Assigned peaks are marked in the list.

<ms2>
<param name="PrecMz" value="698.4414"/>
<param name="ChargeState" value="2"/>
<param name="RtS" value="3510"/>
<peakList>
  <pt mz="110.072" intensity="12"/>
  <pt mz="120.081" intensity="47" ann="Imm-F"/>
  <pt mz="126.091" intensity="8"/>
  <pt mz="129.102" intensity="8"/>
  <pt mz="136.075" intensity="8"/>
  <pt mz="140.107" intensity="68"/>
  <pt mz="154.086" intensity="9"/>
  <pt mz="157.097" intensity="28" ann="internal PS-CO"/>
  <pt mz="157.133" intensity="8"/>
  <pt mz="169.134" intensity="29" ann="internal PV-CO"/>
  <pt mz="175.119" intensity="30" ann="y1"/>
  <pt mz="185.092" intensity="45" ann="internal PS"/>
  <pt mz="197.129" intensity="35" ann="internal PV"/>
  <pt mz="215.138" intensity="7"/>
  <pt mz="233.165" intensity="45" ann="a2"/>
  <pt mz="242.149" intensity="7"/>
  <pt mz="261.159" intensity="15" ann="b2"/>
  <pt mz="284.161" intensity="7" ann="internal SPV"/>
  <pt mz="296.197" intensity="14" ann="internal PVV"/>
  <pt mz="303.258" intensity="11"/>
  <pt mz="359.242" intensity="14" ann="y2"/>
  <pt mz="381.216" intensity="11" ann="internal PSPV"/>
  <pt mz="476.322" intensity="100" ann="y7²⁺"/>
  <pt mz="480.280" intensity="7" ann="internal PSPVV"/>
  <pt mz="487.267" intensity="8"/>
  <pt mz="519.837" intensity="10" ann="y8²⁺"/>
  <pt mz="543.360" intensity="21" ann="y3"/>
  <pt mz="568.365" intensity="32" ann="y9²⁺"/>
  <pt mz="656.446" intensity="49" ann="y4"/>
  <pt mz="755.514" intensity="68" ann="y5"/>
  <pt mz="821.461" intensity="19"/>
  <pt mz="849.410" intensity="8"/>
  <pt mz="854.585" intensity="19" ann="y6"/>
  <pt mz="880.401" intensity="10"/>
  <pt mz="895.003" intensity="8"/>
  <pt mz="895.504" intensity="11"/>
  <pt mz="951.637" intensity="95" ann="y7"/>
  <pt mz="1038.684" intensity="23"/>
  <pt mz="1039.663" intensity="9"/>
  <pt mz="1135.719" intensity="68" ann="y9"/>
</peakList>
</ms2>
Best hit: FLPSPVVIK[Propionyl]K[Propionyl]R
How sure: fairly high
Mods: propionylation on K9 and propionylation on K10
Chemical formula: C68H114N16O15
Bond coverage: 9 of 10
Protein match: Cullin-3 (CUL3, Q13618)
Residues: 734-744
Taxon: Homo sapiens
Measured neutral mass: 1394.868 Da
Residues the ladder does not order: F1-L2

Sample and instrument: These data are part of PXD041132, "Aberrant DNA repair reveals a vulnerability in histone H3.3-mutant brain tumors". organism=Homo sapiens. The sample: strain: U2OS; material: cells (histone gel bands from total extract). Protease for the digest: trypsin. Setup: Q Exactive HF, HCD.